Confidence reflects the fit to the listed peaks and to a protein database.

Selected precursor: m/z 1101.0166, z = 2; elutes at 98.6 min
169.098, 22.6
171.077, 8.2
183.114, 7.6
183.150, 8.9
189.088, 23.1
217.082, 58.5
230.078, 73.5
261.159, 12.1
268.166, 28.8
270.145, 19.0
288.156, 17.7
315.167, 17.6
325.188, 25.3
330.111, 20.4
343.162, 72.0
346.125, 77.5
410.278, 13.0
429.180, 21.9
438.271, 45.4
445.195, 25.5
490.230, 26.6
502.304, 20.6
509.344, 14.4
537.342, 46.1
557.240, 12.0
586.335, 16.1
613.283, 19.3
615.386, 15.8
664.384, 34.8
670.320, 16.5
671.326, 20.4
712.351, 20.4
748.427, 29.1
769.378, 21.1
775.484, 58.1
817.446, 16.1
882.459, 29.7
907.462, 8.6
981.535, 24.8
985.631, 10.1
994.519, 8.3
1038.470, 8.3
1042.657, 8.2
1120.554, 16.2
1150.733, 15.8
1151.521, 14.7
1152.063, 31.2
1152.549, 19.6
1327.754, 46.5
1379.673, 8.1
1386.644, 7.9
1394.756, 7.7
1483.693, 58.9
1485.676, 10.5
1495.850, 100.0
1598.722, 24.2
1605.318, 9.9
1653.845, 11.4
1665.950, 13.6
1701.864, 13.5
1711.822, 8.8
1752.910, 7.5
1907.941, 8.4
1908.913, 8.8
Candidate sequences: {"DNIFIDPGYQMFEQELNK": 0.90}
Mods: none | Elemental formula: C99H145N23O32S | Calculated mass: 2200.0147 Da | Mass error: +1.8 ppm | Explained intensity: 20% | Bonds covered: 8 of 17 | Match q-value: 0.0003 | From protein: Zinc finger MYM-type protein 2 (Zmym2, Q9CU65) | Species: Mus musculus | Neutral mass: 2200.019 Da | Stretches of unproven order: D1-N2, G8-M11, F12-L16, N17-K18
Annotated peaks:
mz,ion
230.078,b2
261.159,y2
315.167,a3
343.162,b3
490.230,b4
907.462,y7
1386.644,y11
1483.693,y12
1598.722,y13
1711.822,y14

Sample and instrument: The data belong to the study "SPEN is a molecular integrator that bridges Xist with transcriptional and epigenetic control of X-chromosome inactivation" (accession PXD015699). The sample was sourced from Mus musculus. Conditions of this sample: material: nuclear extract; extract: GFP-trap immunoprecipitate. Digestion: trypsin. Setup: Q Exactive HF-X, HCD.